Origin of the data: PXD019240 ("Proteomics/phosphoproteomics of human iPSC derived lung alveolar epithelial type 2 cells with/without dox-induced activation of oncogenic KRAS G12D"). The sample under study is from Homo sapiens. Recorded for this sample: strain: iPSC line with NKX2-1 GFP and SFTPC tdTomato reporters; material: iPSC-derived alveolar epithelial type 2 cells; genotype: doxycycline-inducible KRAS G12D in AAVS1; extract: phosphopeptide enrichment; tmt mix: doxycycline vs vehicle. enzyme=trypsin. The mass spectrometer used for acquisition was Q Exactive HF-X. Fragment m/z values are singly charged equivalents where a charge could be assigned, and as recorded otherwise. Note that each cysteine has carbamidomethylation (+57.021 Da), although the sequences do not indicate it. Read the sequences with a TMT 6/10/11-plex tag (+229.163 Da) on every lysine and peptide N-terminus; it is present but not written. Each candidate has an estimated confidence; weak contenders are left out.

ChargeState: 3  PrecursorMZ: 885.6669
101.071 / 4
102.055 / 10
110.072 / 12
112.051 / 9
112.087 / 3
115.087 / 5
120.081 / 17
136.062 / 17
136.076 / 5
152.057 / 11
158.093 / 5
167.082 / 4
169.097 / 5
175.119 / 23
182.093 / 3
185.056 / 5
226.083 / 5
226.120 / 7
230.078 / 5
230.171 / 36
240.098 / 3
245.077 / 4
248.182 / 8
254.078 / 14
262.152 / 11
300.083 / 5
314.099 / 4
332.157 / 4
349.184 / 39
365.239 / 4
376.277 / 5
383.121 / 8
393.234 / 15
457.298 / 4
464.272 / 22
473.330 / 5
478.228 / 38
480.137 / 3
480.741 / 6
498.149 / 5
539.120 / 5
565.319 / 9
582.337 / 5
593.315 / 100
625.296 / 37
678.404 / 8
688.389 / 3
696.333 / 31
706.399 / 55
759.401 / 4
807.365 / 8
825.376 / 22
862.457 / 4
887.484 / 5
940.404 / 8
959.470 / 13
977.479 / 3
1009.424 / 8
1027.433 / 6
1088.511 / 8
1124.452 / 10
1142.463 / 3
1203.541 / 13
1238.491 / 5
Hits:
1) YAEISS(+79.97)DEDNDS(+79.97)DEAFESSR: 50%
2) YAEIS(+79.97)SDEDNDS(+79.97)DEAFESSR: 45%
Localization is not certain.
Organism: Homo sapiens
Ion assignments (top candidate):
101.071 / 4 "none"
102.055 / 10 "immonium E"
110.072 / 12 "none"
112.051 / 9 "none"
112.087 / 3 "immonium R-NH3"
115.087 / 5 "none"
120.081 / 17 "immonium F"
136.062 / 17 "none"
136.076 / 5 "immonium Y"
152.057 / 11 "none"
158.093 / 5 "y1-NH3"
167.082 / 4 "none"
169.097 / 5 "none"
175.119 / 23 "y1"
182.093 / 3 "none"
185.056 / 5 "none"
226.083 / 5 "none"
226.120 / 7 "none"
230.078 / 5 "int. DN"
230.171 / 36 "cleaved tag"
240.098 / 3 "none"
245.077 / 4 "int. DE"
248.182 / 8 "none"
254.078 / 14 "none"
262.152 / 11 "y2"
300.083 / 5 "none"
314.099 / 4 "none"
332.157 / 4 "y3-NH3"
349.184 / 39 "y3"
365.239 / 4 "a1"
376.277 / 5 "none"
383.121 / 8 "none"
393.234 / 15 "b1"
457.298 / 4 "none"
464.272 / 22 "b2"
473.330 / 5 "none"
478.228 / 38 "y4"
480.137 / 3 "none"
480.741 / 6 "none"
498.149 / 5 "none"
539.120 / 5 "none"
565.319 / 9 "a3"
582.337 / 5 "none"
593.315 / 100 "b3"
625.296 / 37 "y5"
678.404 / 8 "a4"
688.389 / 3 "b4-H2O"
696.333 / 31 "y6"
706.399 / 55 "b4"
759.401 / 4 "none"
807.365 / 8 "y7-H2O"
825.376 / 22 "y7"
862.457 / 4 "b6-H3PO4"
887.484 / 5 "none"
940.404 / 8 "y8"
959.470 / 13 "none"
977.479 / 3 "b7-H3PO4"
1009.424 / 8 "y9-H3PO4"
1027.433 / 6 "none"
1088.511 / 8 "none"
1124.452 / 10 "y10-H3PO4"
1142.463 / 3 "none"
1203.541 / 13 "none"
1238.491 / 5 "y11-H3PO4"